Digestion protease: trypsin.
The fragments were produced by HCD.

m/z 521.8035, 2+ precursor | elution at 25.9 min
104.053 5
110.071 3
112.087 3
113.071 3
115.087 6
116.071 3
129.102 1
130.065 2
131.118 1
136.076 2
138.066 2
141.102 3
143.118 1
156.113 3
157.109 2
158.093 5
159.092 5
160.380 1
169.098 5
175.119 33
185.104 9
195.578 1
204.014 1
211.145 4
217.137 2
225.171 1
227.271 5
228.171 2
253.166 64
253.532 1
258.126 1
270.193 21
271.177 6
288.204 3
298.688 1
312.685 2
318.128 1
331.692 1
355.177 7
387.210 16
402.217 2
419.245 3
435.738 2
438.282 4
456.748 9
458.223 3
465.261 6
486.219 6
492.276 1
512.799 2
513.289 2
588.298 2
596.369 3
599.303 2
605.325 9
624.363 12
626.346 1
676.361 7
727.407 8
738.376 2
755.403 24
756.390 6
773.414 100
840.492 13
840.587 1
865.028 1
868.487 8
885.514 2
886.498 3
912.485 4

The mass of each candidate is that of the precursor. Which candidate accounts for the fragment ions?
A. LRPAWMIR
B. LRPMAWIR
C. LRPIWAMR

Final answer: A, LRPAWMIR. A count of matched b and y ions gives 14 for A, 9 for B and 7 for C.

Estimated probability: 0.99
Ion assignments: 104.053 = imm. M, 112.087 = imm. R-NH3, 141.102 = PA-CO internal, 157.109 = y1-H2O, 158.093 = y1-NH3, 159.092 = imm. W, 169.098 = PA internal, 175.119 = y1, 253.166 = b2-NH3, 258.126 = AW internal, 270.193 = b2, 271.177 = y2-NH3, 288.204 = y2, 312.685 = b5^2, 318.128 = WM internal, 355.177 = PAW internal, 387.210 = y6^2, 402.217 = y3-NH3, 419.245 = y3, 438.282 = b4, 456.748 = y7-NH3^2, 465.261 = y7^2, 486.219 = PAWM internal, 512.799 = precursor-H2O^2, 513.289 = precursor-NH3^2, 588.298 = y4-NH3, 596.369 = a5, 599.303 = PAWMI internal, 605.325 = y4, 624.363 = b5, 676.361 = y5, 727.407 = a6, 738.376 = b6-NH3, 755.403 = b6, 756.390 = y6-NH3, 773.414 = y6, 840.492 = a7, 868.487 = b7, 912.485 = y7-NH3